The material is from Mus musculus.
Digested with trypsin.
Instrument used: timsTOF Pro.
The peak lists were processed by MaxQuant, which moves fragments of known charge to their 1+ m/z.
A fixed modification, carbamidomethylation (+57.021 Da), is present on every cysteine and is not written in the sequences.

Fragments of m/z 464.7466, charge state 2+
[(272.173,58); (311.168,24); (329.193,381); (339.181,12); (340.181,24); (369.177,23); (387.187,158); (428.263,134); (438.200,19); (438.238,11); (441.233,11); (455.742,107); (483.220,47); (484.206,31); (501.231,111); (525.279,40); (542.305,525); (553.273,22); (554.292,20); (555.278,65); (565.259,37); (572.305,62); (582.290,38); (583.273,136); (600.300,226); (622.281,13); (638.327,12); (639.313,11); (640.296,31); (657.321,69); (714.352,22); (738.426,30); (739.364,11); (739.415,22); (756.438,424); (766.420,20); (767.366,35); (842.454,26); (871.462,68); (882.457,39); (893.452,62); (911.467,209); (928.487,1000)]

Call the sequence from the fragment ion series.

Precursor m/z = 464.7466, charge = 2+, neutral mass = 927.479 Da.

The y-ion series, read from the C-terminus, with a start of 19.018 (water plus a proton):
y2 272.173: +253.155 = possibly P + R (order not shown)
y3 329.193: +57.020 = G
y4 428.263: +99.070 = V
y5 542.305: +114.042 = N
y? 756.438: +214.133 = possibly L/I + T (order not shown)
y? 871.462: +115.024 = D
From the last y ion up to MH+: 57.02 = G

b series, N-terminal end first, starting from the mass of a proton (1.007):
b? 387.187: +386.180 = residues left unassigned
b? 501.231: +114.044 = N
b? 600.300: +99.069 = V
b? 657.321: +57.021 = G
From the final b ion to the whole peptide (MH+ minus water): 253.15 = possibly P + R (order not shown)

Partial sequence: GD<gap 214.133>NVG<gap 253.155>.

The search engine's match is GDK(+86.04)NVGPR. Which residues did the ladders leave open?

214.133 Da is K(+86.04), whose residues add up to 214.132.
253.155 Da is PR, whose residues add up to 253.154.
Total: 927.477 Da calculated, 927.479 Da from the precursor.

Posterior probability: 0.90
Fragment ions:
* 928.487 = parent
* 542.305 = y5
* 756.438 = y6
* 329.193 = y3
* 600.300 = b5
* 387.187 = b3
* 583.273 = b5-NH3
* 428.263 = y4
* 501.231 = b4
* 455.742 = parent-H2O²⁺
* 657.321 = b6
* 871.462 = y7
* 572.305 = a5
* 272.173 = y2
* 483.220 = b4-H2O
* 525.279 = y5-NH3
* 582.290 = b5-H2O
* 484.206 = b4-NH3
* 640.296 = b6-NH3
* 369.177 = b3-H2O
* 739.415 = y6-NH3
* 639.313 = b6-H2O